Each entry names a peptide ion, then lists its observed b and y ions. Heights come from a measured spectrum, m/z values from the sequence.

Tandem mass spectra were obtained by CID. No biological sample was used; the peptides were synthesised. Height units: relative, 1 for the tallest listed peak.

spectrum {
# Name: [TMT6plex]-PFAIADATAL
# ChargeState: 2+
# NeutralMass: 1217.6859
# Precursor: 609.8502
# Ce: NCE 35
mz,intensity,ion
490.25,0.167,y5
545.33,1.000,b3
561.29,0.167,y6
658.41,0.333,b4
729.45,0.333,b5
915.51,0.333,b7
1016.56,0.667,b8
}

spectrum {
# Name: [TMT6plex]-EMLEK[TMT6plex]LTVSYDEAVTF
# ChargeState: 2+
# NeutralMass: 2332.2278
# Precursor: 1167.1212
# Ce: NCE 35
mz,intensity,ion
366.20,0.010,y3
566.28,0.020,y5
603.34,0.020,b3
701.92,0.150,b8++
732.38,0.040,b4
745.44,0.070,b9++
801.43,0.020,y12++
826.97,0.040,b10++
884.48,0.590,b11++
922.50,0.020,y14++
931.40,0.020,y8
949.01,0.490,b12++
984.52,0.650,b13++
988.02,0.020,y15++
1030.47,0.010,y9
1034.06,1.000,b14++
1084.58,0.260,b15++
1089.64,0.050,b5
1202.72,0.060,b6
1303.77,0.050,b7
1402.84,0.120,b8
1489.87,0.030,b9
1601.86,0.020,y12
1968.04,0.010,b13
}

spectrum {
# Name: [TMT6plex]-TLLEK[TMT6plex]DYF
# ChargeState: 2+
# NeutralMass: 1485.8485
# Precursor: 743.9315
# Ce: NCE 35
mz,intensity,ion
331.22,0.090,b1
444.18,0.090,y3
522.28,0.060,y6++
557.39,0.100,b3
579.86,1.000,b6++
661.39,0.320,b7++
686.43,0.130,b4
801.43,0.120,y4
930.48,0.110,y5
1043.69,0.100,b5
1156.65,0.090,y7
1158.71,0.020,b6
}

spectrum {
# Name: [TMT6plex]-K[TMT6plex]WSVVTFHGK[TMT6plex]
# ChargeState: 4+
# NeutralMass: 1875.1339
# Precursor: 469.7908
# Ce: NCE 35
mz,intensity,ion
285.68,0.360,y3++
294.22,0.030,b1++
359.22,0.040,y4++
376.28,0.120,y1
387.26,0.040,b2++
409.74,0.030,y5++
430.58,0.010,y9+++
430.77,0.100,b3++
433.30,1.000,y2
459.27,0.160,y6++
480.31,0.150,b4++
481.96,0.130,b8+++
500.96,0.060,b9+++
529.84,0.180,b5++
552.32,0.020,y8++
570.36,0.160,y3
580.37,0.830,b6++
587.43,0.010,b1
645.36,0.550,y9++
653.90,0.560,b7++
717.42,0.010,y4
}

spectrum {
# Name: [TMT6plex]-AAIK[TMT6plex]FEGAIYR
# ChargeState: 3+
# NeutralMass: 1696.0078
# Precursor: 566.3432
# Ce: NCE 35
mz,intensity,ion
175.12,0.090,y1
301.21,0.090,b1
338.18,0.030,y2
372.24,0.080,b2
421.80,0.190,b4++
451.27,0.010,y3
485.33,0.080,b3
495.33,0.110,b5++
522.30,0.020,y4
559.85,0.270,b6++
579.32,0.300,y5
588.36,0.160,b7++
606.85,0.120,y8++
623.88,0.690,b8++
663.39,0.140,y9++
680.42,1.000,b9++
698.91,0.330,y10++
708.37,0.050,y6
761.96,0.420,b10++
855.44,0.090,y7
1246.76,0.010,b8
}

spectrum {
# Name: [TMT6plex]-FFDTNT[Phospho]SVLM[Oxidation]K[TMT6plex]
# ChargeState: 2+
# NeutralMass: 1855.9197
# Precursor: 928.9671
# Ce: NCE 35
mz,intensity,ion
376.28,0.210,y1
377.24,0.150,b1
523.31,0.080,y2
524.31,0.150,b2
636.40,0.150,y3
639.33,1.000,b3
667.32,0.020,y9++
735.46,0.060,y4
740.38,0.340,b4
822.50,0.530,y5
854.42,0.140,b5
1003.51,0.020,y6
1117.55,0.020,y7
1218.60,0.280,y8
1221.54,0.050,b8
1333.63,0.040,y9
1334.62,0.100,b9
1480.70,0.040,y10
1481.66,0.080,b10
}

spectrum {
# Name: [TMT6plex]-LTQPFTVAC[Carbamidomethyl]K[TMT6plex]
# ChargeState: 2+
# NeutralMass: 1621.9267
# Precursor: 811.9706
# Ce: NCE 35
mz,intensity,ion
343.25,0.140,b1
376.28,0.090,y1
444.30,0.160,b2
526.29,0.030,y7++
536.31,0.170,y2
572.36,0.470,b3
607.34,0.310,y3
669.41,0.020,b4
706.41,0.120,y4
816.48,0.020,b5
917.53,0.100,b6
954.53,0.060,y6
1016.60,0.100,b7
1051.58,1.000,y7
1087.63,0.100,b8
1179.64,0.080,y8
1247.67,0.040,b9
1280.69,0.270,y9
}

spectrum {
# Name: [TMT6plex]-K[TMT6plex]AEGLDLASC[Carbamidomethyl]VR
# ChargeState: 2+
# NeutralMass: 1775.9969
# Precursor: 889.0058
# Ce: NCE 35
mz,intensity,ion
434.22,0.010,y3
521.25,0.020,y4
536.82,0.140,b6++
587.43,0.240,b1
592.29,0.050,y5
593.37,0.080,b7++
628.88,0.080,b8++
658.47,0.090,b2
672.40,0.040,b9++
705.37,1.000,y6
752.42,0.060,b10++
787.51,0.190,b3
801.95,0.110,b11++
820.40,0.070,y7
844.53,0.080,b4
933.48,0.020,y8
957.61,0.050,b5
990.50,0.230,y9
1072.64,0.900,b6
1119.55,0.070,y10
1185.72,0.070,b7
1190.58,0.240,y11
1256.76,0.050,b8
1343.79,0.030,b9
1503.82,0.020,b10
1602.89,0.060,b11
}

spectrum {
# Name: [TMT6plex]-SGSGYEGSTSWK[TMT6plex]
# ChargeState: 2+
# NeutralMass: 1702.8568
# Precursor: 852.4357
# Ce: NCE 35
mz,intensity,ion
317.20,0.110,b1
374.22,0.080,b2
376.28,0.390,y1
461.26,0.160,b3
518.28,0.190,b4
562.36,0.350,y2
649.39,0.370,y3
681.34,0.320,b5
750.43,0.240,y4
810.38,0.880,b6
837.47,0.350,y5
867.40,0.120,b7
894.49,1.000,y6
954.44,0.200,b8
1023.53,0.330,y7
1055.48,0.170,b9
1142.52,0.230,b10
1186.59,0.130,y8
1243.62,0.190,y9
1328.60,0.150,b11
1330.65,0.090,y10
1387.67,0.230,y11
}

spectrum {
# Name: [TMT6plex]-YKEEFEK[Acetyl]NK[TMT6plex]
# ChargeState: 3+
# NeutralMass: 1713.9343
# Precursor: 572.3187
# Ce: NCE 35
mz,intensity,ion
325.69,0.020,b3++
330.72,0.280,y3++
376.28,0.510,y1
390.21,0.060,b4++
395.24,0.110,y4++
463.74,0.140,b5++
468.77,0.340,y5++
490.32,1.000,y2
521.33,0.140,b2
528.27,0.270,b6++
533.29,0.040,y6++
597.81,0.030,y7++
613.32,0.920,b7++
650.37,0.080,b3
660.42,0.310,y3
661.86,0.250,y8++
670.34,0.310,b8++
779.41,0.310,b4
789.47,0.140,y4
926.48,0.130,b5
936.54,0.030,y5
1055.52,0.100,b6
}

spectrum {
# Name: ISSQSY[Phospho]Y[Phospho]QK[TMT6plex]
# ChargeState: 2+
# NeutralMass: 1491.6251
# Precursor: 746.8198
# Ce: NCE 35
mz,intensity,ion
288.16,0.010,b3
376.28,0.590,y1
416.21,0.120,b4
503.25,0.040,b5
504.33,0.330,y2
539.22,0.310,y5++
603.25,0.270,y6++
646.76,0.940,y7++
690.28,0.490,y8++
746.28,0.010,b6
989.31,0.110,b7
990.39,0.520,y4
1077.43,1.000,y5
1117.36,0.170,b8
1205.48,0.010,y6
1292.52,0.030,y7
}

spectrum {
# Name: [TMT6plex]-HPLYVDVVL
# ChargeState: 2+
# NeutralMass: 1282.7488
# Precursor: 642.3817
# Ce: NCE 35
mz,intensity,ion
231.17,0.010,y2
367.23,0.020,b1
420.25,0.020,b5++
477.77,0.350,b6++
527.30,1.000,b7++
577.37,0.820,b3
740.43,0.020,b4
839.50,0.030,b5
917.53,0.010,y8
954.52,0.020,b6
1053.59,0.060,b7
}

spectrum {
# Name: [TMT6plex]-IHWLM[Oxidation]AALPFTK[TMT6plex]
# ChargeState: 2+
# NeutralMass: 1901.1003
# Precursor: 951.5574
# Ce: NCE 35
mz,intensity,ion
343.25,0.090,b1
376.28,0.100,y1
477.32,0.070,y2
480.31,0.140,b2
534.80,0.010,b7++
591.34,0.010,b8++
624.39,0.030,y3
639.87,0.020,b9++
666.39,0.190,b3
721.44,1.000,y4
779.48,0.220,b4
780.43,0.230,y11++
834.53,0.230,y5
905.57,0.200,y6
926.51,0.090,b5
976.60,0.150,y7
997.55,0.090,b6
1068.59,0.190,b7
1123.64,0.110,y8
1181.67,0.380,b8
1236.72,0.110,y9
1422.80,0.080,y10
1425.79,0.030,b10
1526.84,0.020,b11
1559.86,0.060,y11
}

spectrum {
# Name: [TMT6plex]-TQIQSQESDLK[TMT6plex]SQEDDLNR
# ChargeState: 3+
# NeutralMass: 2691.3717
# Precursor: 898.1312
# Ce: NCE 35
mz,intensity,ion
331.22,0.040,b1
402.25,0.320,y3
459.28,0.120,b2
517.27,0.400,y4
572.36,0.100,b3
632.30,0.090,y5
667.35,0.050,y9++
700.42,0.130,b4
723.89,0.990,y10++
761.34,0.030,y6
781.40,0.040,y11++
787.45,0.050,b5
824.92,0.140,y12++
858.98,0.310,b11++
915.51,0.060,b6
953.47,0.020,y14++
966.53,0.090,b13++
976.43,0.140,y8
996.99,0.130,y15++
1031.05,0.120,b14++
1044.55,0.140,b7
1061.02,0.060,y16++
1088.56,0.930,b15++
1117.56,0.120,y17++
1131.58,0.050,b8
1146.07,1.000,b16++
1181.59,0.060,y18++
1202.62,0.070,b17++
1246.61,0.520,b9
1259.64,0.200,b18++
1333.69,0.030,y9
1359.70,0.040,b10
1446.78,0.030,y10
1648.83,0.010,y12
}